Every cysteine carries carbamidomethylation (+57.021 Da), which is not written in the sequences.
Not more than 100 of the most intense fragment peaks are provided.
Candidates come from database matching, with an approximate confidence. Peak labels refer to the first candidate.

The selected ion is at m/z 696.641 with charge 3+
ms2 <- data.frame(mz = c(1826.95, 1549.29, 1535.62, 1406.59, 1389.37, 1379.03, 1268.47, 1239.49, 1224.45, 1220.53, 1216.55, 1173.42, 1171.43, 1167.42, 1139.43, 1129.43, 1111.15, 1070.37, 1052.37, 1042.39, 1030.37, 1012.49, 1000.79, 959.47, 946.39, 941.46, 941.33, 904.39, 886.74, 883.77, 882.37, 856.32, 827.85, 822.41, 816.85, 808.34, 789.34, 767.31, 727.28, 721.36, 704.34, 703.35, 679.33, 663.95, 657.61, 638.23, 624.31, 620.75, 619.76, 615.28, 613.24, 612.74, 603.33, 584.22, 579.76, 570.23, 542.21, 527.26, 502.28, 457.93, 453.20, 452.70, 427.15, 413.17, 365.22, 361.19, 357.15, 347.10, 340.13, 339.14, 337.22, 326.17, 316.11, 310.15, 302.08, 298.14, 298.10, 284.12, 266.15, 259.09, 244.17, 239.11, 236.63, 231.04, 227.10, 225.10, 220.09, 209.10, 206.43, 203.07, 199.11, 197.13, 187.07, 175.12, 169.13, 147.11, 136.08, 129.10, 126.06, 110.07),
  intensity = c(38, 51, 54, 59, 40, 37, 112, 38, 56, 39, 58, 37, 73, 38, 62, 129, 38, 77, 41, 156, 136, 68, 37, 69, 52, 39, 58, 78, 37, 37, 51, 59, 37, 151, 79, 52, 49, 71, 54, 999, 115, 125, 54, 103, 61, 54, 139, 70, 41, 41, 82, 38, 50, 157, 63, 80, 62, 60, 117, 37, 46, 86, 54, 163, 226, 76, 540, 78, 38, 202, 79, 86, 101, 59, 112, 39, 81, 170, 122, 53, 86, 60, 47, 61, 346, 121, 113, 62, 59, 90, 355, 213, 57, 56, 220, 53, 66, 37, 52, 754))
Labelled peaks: 220.09 y2+ +SN; 357.15 y3+ +H; 527.26 y5+ +AV; 624.31 y6+ +P; 721.36 y7+ +P; 361.19 y7++; 822.41 y8+ +T; 959.47 y9+ +H; 1216.55 y12+ +GEA; 946.39 y18++; 197.13 b2+ +VP; 326.17 b3+ +E; 1129.43 b11+; 816.85 b16++; 203.07 y2-NH3+; 339.14 y3-H2O+; 340.13 y3-NH3+; 703.35 y7-H2O+; 704.34 y7-NH3+; 941.46 y9-H2O+; 1012.49 y10-H2O+; 169.13 a2+; 187.07 internal EG; 199.11 internal TP; 209.10 internal AH; 225.10 internal HS; 227.10 internal PE; 239.11 internal HT; 259.09 internal EE; 266.15 internal PPA; 284.12 internal PEG; 298.10 internal EGE-H2O; 310.15 internal AHT; 316.11 internal EGE; 347.10 internal CGE; 365.22 internal PPAV; 413.17 internal PEGE; 502.28 internal PPAVH; 542.21 internal PEGEE; 613.24 internal PEGEEA; 110.07 Imm-H
Interpretation: VPEGEEACGEAHTPPAVHSN
Confidence: almost certain, 99%
Close rivals: -
PTMs: only the fixed ones | Monoisotopic mass: 2086.9014 Da | Species: Homo sapiens | Stretches of unproven order: V1-P2, G4-C8, G9-A11, S19-N20

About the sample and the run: The specimen is from Homo sapiens. Conditions of this sample: clinical group: histologically normal; time: adult; material: urinary bladder; extract: basic reversed-phase peptide fractionation; method: basic reversed-phase fractionation, LTQ Orbitrap Elite; fraction: 12. Fragmentation: HCD.